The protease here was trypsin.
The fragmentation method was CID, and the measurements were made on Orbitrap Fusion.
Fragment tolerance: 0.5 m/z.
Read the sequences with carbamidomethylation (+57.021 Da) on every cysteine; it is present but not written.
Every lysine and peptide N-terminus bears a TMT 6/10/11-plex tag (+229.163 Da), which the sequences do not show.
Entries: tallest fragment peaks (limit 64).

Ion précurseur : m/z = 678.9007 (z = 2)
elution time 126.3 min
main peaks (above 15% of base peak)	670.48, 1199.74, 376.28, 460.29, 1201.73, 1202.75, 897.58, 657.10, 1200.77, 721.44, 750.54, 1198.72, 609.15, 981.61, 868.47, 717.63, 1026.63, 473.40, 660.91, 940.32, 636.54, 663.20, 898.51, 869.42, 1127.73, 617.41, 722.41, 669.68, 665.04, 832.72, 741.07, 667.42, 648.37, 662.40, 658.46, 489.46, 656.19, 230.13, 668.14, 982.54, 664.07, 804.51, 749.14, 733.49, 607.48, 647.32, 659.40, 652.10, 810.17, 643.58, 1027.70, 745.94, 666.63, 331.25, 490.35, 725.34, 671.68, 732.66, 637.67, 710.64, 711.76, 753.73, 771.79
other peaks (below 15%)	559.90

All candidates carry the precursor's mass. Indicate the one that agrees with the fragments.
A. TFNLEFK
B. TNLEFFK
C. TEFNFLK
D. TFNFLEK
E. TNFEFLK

Answer: C

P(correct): 99%
Marked peaks: 376.28 -> y1, 460.29 -> b2, 897.58 -> y5, 721.44 -> b4, 750.54 -> y4, 981.61 -> b6, 868.47 -> b5, 1026.63 -> y6, 636.54 -> y3, 898.51 -> y5 13C, 722.41 -> b4 13C, 489.46 -> y2, 982.54 -> b6 13C, 733.49 -> y4-NH3, 607.48 -> b3, 1027.70 -> y6 13C, 331.25 -> b1, 637.67 -> y3 13C